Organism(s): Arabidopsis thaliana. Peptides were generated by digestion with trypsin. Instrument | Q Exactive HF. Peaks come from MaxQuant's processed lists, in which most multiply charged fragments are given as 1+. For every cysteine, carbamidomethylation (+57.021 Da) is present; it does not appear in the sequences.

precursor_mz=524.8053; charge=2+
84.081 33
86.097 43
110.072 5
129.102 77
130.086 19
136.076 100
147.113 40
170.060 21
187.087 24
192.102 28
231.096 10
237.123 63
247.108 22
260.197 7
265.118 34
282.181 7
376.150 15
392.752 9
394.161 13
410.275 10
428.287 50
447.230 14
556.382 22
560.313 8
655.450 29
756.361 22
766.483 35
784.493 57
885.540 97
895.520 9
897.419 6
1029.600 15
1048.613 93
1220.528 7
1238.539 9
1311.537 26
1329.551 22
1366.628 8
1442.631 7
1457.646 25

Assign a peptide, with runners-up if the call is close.
YTEVKPALK [near certain]

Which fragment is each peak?
147.11 is y(1), 260.20 is y(2), 428.29 is y(4), 556.38 is y(5), 655.45 is y(6), 784.49 is y(7), 392.75 is y(7)²⁺, 885.54 is y(8), 265.12 is b(2), 394.16 is b(3), 129.10 is y(1)-H2O, 130.09 is y(1)-NH3, 410.28 is y(4)-H2O, 766.48 is y(7)-H2O, 247.11 is b(2)-H2O, 376.15 is b(3)-H2O, 237.12 is a(2), 231.10 is TE internal, 282.18 is PAL internal, 84.08 is immonium K-NH3, 86.10 is immonium L/I, 136.08 is immonium Y

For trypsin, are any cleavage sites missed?
No, none.

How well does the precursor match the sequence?
The theoretical m/z is 524.8055, which gives an error of -0.4 ppm.